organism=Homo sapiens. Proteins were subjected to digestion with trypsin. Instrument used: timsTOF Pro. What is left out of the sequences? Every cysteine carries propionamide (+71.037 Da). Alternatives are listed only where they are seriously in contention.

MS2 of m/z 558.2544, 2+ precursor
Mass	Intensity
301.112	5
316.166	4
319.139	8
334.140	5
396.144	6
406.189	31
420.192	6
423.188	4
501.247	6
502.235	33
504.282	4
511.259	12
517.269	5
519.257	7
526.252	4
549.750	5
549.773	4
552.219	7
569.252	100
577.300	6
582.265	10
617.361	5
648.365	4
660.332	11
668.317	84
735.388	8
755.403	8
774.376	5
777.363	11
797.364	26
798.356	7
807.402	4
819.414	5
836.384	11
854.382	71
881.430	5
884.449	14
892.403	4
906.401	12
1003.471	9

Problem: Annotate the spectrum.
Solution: 319.139 b4 | 334.140 int. FGE | 406.189 y3 | 552.219 y4-NH3 | 569.252 y4 | 668.317 y5 | 797.364 y6 | 836.384 y7-H2O | 854.382 y7

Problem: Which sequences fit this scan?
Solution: GGFGEVYGCR
Match confidence: secure, 99%